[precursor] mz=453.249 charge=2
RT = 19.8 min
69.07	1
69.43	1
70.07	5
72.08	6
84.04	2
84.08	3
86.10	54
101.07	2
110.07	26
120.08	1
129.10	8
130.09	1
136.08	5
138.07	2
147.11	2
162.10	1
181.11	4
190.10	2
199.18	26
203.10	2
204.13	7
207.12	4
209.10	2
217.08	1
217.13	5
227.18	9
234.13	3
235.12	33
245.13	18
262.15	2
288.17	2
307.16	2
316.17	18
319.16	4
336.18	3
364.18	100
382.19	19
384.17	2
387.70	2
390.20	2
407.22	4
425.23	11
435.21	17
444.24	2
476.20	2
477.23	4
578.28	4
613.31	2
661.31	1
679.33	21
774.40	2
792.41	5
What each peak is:
147.11: y1 +K
204.13: y2 +G
319.16: y3 +D
390.20: y4 +A
477.23: y5 +S
578.28: y6 +T
679.33: y7 +T
792.41: y8 +L
227.18: b2 +IL
129.10: y1-H2O
130.09: y1-NH3
661.31: y7-H2O
774.40: y8-H2O
387.70: y8-H2O++
199.18: a2
444.24: precursor-H2O++
84.08: imm(K-NH3)
86.10: imm(L/I)
Proposed sequence: ILTTSADGK
Reliability: near certain
Could also be: none
Calculated monoisotopic mass: 904.4866 Da | Bond coverage: 8 of 8 | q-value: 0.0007 | Source protein: DUF4214 domain-containing protein (EHO51_00090, A0A3G8M069) | Protein positions: 612-620

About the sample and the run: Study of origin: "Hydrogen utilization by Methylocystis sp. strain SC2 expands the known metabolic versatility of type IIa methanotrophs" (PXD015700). Species sampled: Methylocystis hydrogenophila. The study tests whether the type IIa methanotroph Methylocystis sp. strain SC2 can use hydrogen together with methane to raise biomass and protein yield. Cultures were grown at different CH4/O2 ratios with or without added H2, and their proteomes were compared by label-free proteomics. Cell pellets lysed by sonication in 2% sodium deoxycholate with TCEP at 95 °C, alkylated with iodoacetamide, digested with LysC and trypsin, SDC removed with TFA, C18 desalted; label-free LC-MS/MS on Q Exactive. Experimental condition: strain: SC2; material: cells. Proteins were proteolysed with trypsin. Acquired on Q Exactive.